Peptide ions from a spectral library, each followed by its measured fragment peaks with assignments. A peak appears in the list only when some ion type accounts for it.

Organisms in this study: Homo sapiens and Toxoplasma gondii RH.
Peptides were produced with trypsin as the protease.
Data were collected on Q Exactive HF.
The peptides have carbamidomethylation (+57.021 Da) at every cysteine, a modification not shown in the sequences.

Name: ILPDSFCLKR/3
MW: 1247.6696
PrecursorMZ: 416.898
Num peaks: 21
120.081 6 Imm-F
175.073 2 DS-CO internal
175.119 13 y1
185.093 3 PD-CO internal
199.181 9 a2
203.067 3 DS internal
213.087 4 PD internal
227.176 2 b2
300.120 2 PDS internal
341.508 2 y8+++
362.199 3 y5++
405.720 9 y6++
463.230 11 y7++
511.760 11 y8++
549.284 5 FCLK internal
576.331 26 y4
723.395 19 y5
793.405 3 y6-NH3
810.430 71 y6
907.444 12 y7-H2O
925.456 100 y7
Confidence: very likely, 95%

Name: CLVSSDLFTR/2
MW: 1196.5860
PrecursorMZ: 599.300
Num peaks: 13
120.081 3 Imm-F
175.119 5 y1
246.128 20 a2
249.124 2 FT internal
274.122 7 b2
373.193 4 b3
454.226 2 y8-NH3++
536.320 16 y4
651.347 3 y5
738.382 14 y6
825.411 83 y7
924.479 100 y8
1037.568 13 y9
Confidence: near certain, 99%

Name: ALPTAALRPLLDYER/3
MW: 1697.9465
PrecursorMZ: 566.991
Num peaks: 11
136.076 4 Imm-Y
157.134 3 a2
175.119 6 y1
454.266 4 b5
467.226 12 y3
623.351 11 y10++
658.871 63 y11++
709.394 100 y12++
749.413 5 y13-NH3++
757.921 72 y13++
905.477 32 y7
Confidence: near certain, 99%